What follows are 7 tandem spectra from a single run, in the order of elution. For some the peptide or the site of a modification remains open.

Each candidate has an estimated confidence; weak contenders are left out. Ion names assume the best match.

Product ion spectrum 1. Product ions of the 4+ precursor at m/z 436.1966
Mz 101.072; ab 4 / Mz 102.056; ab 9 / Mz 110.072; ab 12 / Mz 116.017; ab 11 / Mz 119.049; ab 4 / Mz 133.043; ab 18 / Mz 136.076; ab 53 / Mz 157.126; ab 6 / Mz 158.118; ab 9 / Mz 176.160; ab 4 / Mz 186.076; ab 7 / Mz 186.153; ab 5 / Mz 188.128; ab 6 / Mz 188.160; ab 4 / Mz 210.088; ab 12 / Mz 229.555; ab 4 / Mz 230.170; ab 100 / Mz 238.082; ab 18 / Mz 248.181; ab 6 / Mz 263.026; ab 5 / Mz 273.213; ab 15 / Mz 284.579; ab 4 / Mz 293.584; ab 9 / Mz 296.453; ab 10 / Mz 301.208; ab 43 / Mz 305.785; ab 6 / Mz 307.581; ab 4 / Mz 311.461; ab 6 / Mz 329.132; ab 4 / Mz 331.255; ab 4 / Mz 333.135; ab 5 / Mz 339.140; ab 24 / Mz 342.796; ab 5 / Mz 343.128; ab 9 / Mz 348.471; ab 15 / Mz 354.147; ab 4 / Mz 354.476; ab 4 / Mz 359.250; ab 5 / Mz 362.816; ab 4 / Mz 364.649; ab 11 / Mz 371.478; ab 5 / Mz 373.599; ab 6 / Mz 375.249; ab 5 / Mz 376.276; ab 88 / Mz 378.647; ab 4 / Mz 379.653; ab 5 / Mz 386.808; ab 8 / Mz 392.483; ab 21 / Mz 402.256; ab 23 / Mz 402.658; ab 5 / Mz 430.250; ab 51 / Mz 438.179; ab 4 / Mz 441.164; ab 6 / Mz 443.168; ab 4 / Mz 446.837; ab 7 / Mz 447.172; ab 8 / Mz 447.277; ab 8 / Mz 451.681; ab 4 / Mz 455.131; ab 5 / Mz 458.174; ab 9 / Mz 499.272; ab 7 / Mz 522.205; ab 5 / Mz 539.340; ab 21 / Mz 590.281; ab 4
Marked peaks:
376.276 y1 +K(+229.16)
539.340 y2 +Y
301.208 b1 +(+229.16)-A
430.250 b2 +E
590.281 b3 +C(+57.02)
359.250 y1-NH3
273.213 a1
402.256 a2
101.072 imm(Q)
102.056 imm(E)
133.043 imm(C(cam))
136.076 imm(Y)
230.170 whole tag
Interpretation: (+229.16)-AEC(+57.02)SAEQC(+57.02)YK(+229.16) + a calcium ion in place of two protons (+37.947 Da) (site open), 90%

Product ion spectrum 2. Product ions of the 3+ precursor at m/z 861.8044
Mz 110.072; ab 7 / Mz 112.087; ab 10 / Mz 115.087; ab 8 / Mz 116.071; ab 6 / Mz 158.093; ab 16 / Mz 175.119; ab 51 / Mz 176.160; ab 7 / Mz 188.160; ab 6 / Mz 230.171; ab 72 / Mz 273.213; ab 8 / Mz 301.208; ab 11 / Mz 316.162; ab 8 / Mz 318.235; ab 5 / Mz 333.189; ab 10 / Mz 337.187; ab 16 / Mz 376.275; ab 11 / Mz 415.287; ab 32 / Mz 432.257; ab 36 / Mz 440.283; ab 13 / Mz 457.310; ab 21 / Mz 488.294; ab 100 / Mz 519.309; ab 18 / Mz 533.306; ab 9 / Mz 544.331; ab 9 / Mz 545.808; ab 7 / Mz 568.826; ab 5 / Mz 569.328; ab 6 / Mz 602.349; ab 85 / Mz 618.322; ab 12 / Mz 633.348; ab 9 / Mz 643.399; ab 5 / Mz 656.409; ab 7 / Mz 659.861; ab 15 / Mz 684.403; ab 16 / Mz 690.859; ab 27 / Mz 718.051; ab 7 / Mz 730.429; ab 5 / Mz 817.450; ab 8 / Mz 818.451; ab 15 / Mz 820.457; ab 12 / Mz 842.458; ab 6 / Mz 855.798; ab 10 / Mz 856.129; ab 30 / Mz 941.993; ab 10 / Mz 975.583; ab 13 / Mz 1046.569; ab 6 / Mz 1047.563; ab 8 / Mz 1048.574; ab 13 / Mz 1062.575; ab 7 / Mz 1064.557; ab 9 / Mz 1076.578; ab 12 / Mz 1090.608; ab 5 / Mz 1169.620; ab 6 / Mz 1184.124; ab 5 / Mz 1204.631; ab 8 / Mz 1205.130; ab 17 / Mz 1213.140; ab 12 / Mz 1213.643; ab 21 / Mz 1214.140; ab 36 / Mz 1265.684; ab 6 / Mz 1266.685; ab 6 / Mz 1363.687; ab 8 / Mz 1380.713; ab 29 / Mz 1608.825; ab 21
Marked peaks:
175.119 y1 +R
333.189 y3 +SA
432.257 y4 +V
618.322 y6 +GE
975.583 y7 +K(+229.16)
488.294 y7^2
1090.608 y8 +D
545.808 y8^2
602.349 y9^2 +I
659.861 y10^2 +D
941.993 y16^2
301.208 b1 +(+229.16)-A
457.310 b2 +R
533.306 b8^2
568.826 b9^2 +A
1265.684 b10 +E
633.348 b10^2
1380.713 b11 +D
690.859 b11^2
1608.825 b13 +ID
1076.578 b16^2 +K(+229.16)GE
1169.620 b18^2 +VS
158.093 y1-NH3
316.162 y3-NH3
440.283 b2-NH3
684.403 b4-NH3
1048.574 b8-NH3
1363.687 b11-NH3
273.213 a1
855.798 parent-H2O^3
856.129 parent-NH3^3
415.287 K(+229.16)G internal
544.331 K(+229.16)GE internal
643.399 IDK(+229.16)G internal
112.087 imm(R-NH3)
230.171 whole tag
569.328 b9^2+i
1266.685 b10+i
Interpretation: (+229.16)-ARPFPD(-18.01)GLAEDIDK(+229.16)GEVSAR, 85%

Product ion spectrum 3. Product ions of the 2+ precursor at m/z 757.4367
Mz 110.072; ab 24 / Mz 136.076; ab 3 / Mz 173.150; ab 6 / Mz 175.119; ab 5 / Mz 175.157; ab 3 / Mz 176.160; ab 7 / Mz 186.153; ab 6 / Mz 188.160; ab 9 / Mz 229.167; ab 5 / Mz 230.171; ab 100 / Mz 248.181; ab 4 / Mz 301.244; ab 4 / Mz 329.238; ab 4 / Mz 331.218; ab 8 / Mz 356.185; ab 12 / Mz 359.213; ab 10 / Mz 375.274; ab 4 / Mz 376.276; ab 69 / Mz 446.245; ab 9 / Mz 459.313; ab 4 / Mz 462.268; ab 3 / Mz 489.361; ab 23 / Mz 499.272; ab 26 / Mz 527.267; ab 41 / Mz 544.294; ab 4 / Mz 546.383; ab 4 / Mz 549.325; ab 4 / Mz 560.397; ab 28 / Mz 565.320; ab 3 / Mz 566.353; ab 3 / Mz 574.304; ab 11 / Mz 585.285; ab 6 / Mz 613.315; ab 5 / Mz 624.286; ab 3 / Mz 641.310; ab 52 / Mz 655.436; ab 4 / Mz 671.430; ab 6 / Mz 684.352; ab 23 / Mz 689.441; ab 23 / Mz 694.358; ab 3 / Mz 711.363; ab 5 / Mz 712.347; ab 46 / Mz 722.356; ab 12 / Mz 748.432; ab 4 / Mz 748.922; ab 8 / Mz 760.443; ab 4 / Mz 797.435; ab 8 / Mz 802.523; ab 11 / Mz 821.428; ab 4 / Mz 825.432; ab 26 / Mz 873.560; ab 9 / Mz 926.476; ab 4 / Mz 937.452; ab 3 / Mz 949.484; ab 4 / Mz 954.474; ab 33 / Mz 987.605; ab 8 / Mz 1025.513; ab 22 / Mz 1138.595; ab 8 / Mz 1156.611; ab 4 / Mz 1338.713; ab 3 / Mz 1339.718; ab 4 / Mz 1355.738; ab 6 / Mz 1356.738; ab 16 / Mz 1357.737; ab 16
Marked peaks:
376.276 y1 +K(+229.16)
489.361 y2 +L
560.397 y3 +A
689.441 y4 +E
802.523 y5 +I
873.560 y6 +A
987.605 y7 +N
527.267 b3 +(+229.16)-N(-17.03)AE
641.310 b4 +N
712.347 b5 +A
825.432 b6 +I
954.474 b7 +E
1025.513 b8 +A
1138.595 b9 +L
671.430 y4-H2O
624.286 b4-NH3
937.452 b7-NH3
499.272 a3
613.315 a4
684.352 a5
797.435 a6
926.476 a7
748.432 parent-H2O^2
748.922 parent-NH3^2
230.171 whole tag
Interpretation: (+229.16)-N(-17.03)AENAIEALK(+229.16), 70%

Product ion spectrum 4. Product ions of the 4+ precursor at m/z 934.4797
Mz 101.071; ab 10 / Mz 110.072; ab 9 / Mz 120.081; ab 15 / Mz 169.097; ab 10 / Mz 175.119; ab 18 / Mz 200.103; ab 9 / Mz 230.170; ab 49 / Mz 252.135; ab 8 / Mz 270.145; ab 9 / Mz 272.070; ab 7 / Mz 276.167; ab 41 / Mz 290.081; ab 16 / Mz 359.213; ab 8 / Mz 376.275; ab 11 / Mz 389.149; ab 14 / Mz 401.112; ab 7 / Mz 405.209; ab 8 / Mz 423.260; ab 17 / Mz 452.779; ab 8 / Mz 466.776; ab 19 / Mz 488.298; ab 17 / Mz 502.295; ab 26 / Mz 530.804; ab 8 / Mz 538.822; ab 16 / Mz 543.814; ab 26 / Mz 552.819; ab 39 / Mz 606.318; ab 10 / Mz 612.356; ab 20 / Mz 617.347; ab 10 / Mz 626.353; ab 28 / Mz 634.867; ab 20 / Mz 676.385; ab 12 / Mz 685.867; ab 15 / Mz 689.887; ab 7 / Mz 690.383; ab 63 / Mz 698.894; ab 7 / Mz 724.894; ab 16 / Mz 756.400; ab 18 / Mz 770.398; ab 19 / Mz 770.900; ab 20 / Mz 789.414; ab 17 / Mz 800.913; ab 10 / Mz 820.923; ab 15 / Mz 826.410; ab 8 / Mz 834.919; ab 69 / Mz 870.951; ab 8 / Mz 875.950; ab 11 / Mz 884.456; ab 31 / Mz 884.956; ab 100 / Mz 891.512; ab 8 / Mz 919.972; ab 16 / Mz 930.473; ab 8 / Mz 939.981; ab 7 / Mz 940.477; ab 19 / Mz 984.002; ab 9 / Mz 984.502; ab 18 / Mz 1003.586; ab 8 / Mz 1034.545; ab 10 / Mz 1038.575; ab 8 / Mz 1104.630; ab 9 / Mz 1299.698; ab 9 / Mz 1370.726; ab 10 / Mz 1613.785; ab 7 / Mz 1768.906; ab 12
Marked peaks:
175.119 y1 +R
276.167 y2 +T
405.209 y3 +E
891.512 y5 +K(+229.16)E
1038.575 y6 +F
1299.698 y8 +AW(+3.99)
1370.726 y9 +A
685.867 y9^2
800.913 y11^2 +TE
1768.906 y13 +PA
884.956 y13^2
984.502 y15^2 +AQ
359.213 b1 +(+229.16)-E
423.260 b3^2 +K(+229.16)E
466.776 b4^2 +S
1003.586 b5 +A
502.295 b5^2
1104.630 b6 +T
552.819 b6^2
626.353 b7^2 +F
690.383 b8^2 +Q
770.398 b9^2 +C(+57.02)
834.919 b10^2 +E
884.456 b11^2 +V
919.972 b12^2 +A
984.002 b13^2 +Q
606.318 y7-NH3^2
939.981 y14-H2O^2
940.477 y14-NH3^2
543.814 b6-H2O^2
617.347 b7-H2O^2
826.410 b10-NH3^2
169.097 PA internal
200.103 AQ internal
252.135 PAT-H2O internal
270.145 PAT internal
272.070 C(+57.02)E-H2O internal
290.081 C(+57.02)E internal
389.149 C(+57.02)EV internal
101.071 imm(Q)
120.081 imm(F)
230.170 whole tag
770.900 b9^2+i
Interpretation: (+229.16)-EK(+229.16)ESATFQC(+57.02)EVAQPATEAAW(+3.99)FK(+229.16)EETR, 85%

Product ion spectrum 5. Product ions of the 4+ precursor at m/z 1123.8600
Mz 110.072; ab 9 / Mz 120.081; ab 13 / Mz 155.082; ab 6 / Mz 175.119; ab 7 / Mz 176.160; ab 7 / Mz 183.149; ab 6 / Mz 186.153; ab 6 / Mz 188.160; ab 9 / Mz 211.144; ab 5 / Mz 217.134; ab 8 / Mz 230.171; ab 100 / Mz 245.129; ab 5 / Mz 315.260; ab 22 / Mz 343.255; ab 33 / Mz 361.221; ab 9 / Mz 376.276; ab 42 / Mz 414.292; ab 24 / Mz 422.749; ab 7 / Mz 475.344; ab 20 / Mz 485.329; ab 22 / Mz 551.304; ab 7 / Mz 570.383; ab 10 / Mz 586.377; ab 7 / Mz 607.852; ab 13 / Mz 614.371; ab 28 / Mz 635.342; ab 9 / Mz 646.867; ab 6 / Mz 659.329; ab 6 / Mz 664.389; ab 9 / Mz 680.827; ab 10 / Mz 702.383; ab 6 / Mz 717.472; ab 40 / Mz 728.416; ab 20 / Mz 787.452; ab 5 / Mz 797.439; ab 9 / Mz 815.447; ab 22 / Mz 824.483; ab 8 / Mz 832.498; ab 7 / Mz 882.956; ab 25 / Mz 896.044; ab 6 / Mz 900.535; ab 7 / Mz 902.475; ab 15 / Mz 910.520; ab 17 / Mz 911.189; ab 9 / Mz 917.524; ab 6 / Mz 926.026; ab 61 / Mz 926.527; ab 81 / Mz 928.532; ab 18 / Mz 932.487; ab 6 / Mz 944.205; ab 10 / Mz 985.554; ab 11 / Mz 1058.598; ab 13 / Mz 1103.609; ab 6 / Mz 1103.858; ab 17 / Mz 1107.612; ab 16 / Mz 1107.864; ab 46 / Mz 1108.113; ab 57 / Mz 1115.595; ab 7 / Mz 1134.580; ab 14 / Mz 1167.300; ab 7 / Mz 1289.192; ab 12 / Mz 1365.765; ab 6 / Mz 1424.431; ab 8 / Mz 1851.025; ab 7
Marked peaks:
376.276 y1 +K(+229.16)
475.344 y2 +V
717.472 y4 +LE
832.498 y5 +D
1058.598 y7 +PE
607.852 y8^2 +R
926.026 y14^2
1365.765 y22^2
343.255 b1 +(+229.16)-I
414.292 b2 +A
485.329 b3 +A
614.371 b4 +E
728.416 b5 +N
815.447 b6 +S
928.532 b7 +I
985.554 b8 +G
586.377 y3-H2O
797.439 b6-H2O
910.520 b7-H2O
315.260 a1
787.452 a6
900.535 a7
1107.864 parent-CH4SO^4
155.082 GP internal
183.149 PI-CO internal
211.144 PI internal
217.134 PF-CO internal
245.129 PF internal
120.081 imm(F)
230.171 whole tag
926.527 y14^2+i
1108.113 parent-CH4SO^4+i
Interpretation: (+229.16)-IAAENSIGM(+15.99)GPFVETPN(+0.98)ALVIRDPITVPERPEDLEVK(+229.16), 50%; alternatively (+229.16)-IAAENSIGM(+15.99)GPFVETPNALVIR(+0.98)DPITVPERPEDLEVK(+229.16), 15%; alternatively (+229.16)-IAAENSIGMGP(+15.99)FVETPN(+0.98)ALVIRDPITVPERPEDLEVK(+229.16), 5%; alternatively (+229.16)-IAAENSIGM(+15.99)GPFVETPNALVIRDPITVPERPEDLEVK(+229.16) at M+1, 5%

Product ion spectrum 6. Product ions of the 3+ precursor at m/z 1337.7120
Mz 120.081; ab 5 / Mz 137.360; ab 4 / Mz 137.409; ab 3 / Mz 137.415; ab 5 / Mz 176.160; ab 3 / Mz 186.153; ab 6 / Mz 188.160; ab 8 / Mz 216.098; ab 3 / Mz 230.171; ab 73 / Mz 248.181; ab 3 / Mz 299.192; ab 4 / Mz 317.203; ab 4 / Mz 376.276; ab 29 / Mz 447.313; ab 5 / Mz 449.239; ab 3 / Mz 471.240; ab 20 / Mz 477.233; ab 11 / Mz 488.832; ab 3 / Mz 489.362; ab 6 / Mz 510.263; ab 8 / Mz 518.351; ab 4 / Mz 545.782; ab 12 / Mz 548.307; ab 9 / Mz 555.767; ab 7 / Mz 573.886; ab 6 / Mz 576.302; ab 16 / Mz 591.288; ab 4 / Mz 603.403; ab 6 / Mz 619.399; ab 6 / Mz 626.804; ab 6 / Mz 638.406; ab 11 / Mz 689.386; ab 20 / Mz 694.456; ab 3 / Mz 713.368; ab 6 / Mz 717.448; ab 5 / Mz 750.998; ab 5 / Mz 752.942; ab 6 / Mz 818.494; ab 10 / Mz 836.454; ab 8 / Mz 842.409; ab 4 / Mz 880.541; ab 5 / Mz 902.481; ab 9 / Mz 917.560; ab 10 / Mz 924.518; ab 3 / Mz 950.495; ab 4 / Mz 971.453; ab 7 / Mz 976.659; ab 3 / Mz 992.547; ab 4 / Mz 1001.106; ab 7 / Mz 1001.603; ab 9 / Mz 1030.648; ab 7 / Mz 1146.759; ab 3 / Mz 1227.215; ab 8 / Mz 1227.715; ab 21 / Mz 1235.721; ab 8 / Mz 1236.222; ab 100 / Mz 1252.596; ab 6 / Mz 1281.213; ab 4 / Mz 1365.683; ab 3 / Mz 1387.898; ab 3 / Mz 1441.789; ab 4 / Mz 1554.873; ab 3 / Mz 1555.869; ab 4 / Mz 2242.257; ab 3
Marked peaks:
376.276 y1 +K(+229.16)
447.313 y2 +A
518.351 y3 +A
619.399 y4 +T
976.659 y5 +K(+229.16)
488.832 y5^2
1146.759 y7 +GL
573.886 y7^2
638.406 y8^2 +E
752.942 y10^2 +ND
317.203 b1 +(+229.16)-S
477.233 b2 +C(+57.02)
576.302 b3 +V
689.386 b4 +L
836.454 b5 +F
950.495 b6 +N
1252.596 b9 +C(+57.02)AA
1365.683 b10 +L
1441.789 y24-H2O^2
449.239 a2
548.307 a3
120.081 imm(F)
230.171 whole tag
Interpretation: (+229.16)-SC(+57.02)VLFNC(+57.02)AALASQIAAEQNLDNDEGLK(+229.16)TAAK(+229.16) at M+1, 90%

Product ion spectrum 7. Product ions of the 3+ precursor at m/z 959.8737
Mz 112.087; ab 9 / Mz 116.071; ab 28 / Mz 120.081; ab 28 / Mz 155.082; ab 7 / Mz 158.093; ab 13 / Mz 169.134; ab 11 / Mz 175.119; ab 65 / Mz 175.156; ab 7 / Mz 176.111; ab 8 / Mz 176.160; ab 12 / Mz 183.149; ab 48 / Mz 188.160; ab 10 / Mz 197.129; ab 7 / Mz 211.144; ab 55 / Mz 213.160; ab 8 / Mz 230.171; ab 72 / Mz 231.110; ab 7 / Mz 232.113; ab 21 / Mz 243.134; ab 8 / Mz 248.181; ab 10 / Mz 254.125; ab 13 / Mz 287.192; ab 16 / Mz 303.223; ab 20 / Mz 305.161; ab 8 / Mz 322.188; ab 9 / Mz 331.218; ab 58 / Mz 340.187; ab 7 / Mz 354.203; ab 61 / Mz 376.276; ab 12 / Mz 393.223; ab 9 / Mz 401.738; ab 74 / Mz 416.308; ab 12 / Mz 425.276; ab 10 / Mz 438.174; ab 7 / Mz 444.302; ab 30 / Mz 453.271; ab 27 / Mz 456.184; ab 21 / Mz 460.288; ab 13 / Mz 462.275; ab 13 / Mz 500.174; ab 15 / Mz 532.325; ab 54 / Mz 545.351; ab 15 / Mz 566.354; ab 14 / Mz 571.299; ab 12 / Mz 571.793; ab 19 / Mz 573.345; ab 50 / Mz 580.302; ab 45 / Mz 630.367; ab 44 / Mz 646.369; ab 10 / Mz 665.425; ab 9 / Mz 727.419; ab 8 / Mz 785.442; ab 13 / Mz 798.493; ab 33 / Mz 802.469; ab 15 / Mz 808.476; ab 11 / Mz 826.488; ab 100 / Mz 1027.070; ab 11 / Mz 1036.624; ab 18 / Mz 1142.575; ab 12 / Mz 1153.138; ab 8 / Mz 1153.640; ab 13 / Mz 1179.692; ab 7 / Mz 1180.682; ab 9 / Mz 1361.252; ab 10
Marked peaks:
175.119 y1 +R
322.188 y2 +F
532.325 y4 +PI
802.469 y6 +NR
401.738 y6^2
580.302 y9^2 +QND
1153.138 y20^2
331.218 b1 +(+229.16)-T
444.302 b2 +L
573.345 b3 +E
630.367 b4 +G
727.419 b5 +P
826.488 b6 +V
1036.624 b8 +PL
1179.692 b9 +E(+14.02)
158.093 y1-NH3
305.161 y2-NH3
785.442 y6-NH3
393.223 y6-NH3^2
1142.575 y9-NH3
571.299 y9-H2O^2
571.793 y9-NH3^2
808.476 b6-H2O
303.223 a1
416.308 a2
545.351 a3
798.493 a6
155.082 GP internal
169.134 PV-CO internal
183.149 PL-CO internal
197.129 PV internal
211.144 PL internal
213.160 VI internal
243.134 LE internal
354.203 PLE(+14.02) internal
453.271 VPLE(+14.02) internal
566.354 PLE(+14.02)VI internal
665.425 PLE(+14.02)VIV internal
112.087 imm(R-NH3)
120.081 imm(F)
230.171 whole tag
1153.640 y20^2+i
Interpretation: (+229.16)-TLEGPVPLE(+14.02)VIVIDQNDNRPIFR, 85%

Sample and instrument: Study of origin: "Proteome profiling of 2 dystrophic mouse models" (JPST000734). The sample analysed here came from Mus musculus. Protease used: trypsin. Acquired on Q Exactive with HCD.